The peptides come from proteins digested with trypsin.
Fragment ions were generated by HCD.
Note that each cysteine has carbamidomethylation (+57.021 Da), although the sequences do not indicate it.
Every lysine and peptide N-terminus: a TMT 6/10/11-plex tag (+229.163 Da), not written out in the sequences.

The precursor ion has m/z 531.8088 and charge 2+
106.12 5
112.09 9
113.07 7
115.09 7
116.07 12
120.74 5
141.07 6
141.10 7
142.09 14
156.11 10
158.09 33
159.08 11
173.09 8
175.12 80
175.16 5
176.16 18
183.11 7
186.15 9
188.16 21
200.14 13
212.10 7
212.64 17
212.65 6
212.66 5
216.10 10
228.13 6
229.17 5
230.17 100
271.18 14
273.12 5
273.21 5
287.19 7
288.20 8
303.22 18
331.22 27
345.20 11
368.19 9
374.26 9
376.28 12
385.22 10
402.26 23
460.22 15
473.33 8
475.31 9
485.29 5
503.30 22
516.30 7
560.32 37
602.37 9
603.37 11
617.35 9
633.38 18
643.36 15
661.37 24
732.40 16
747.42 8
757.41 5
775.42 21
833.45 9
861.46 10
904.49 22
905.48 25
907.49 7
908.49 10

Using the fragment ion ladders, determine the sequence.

Precursor neutral mass is 1061.603 Da (m/z 531.8088, charge state 2+).

Series: y; read from: C-terminus; start: water plus a proton (19.018):
y1 175.12: +156.10 = R
y2 288.20: +113.08 = L/I
y 732.40: +444.20 = a gap, left open
Final y -> MH+: 330.21 = T with the terminal +229.16

The b ions, taken from the N-terminus, build up from a proton (1.007):
b1 331.22: +330.21 = T with the terminal +229.16
b2 402.26: +71.04 = A
b3 503.30: +101.04 = T
b4 560.32: +57.02 = G
b5 661.37: +101.05 = T
b6 775.42: +114.05 = N
MH+ - H2O - last b ion: 269.18 = a gap (could be L/I + R, in either order)

The peptide matched here is TATGTNLR; its mass is calculated as 1061.603 Da. The ladders do not distinguish L from I.

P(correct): 0.99
Fragment ions: y1 (175.12); y2 (288.20); y7 (732.40); b1 (331.22); b2 (402.26); b3 (503.30); b4 (560.32); b5 (661.37); b6 (775.42); y1-17 (158.09); y2-17 (271.18); y3-17 (385.22); b3-18 (485.29); b5-18 (643.36); b6-18 (757.41); a1 (303.22); a2 (374.26); a3 (475.31); a5 (633.38); a6 (747.42); int. TG-18 (141.07); int. TG (159.08); int. AT (173.09); int. NL-28 (200.14); int. TN (216.10); int. NL (228.13); int. GTN (273.12); imm. R-17 (112.09); tag ion (230.17)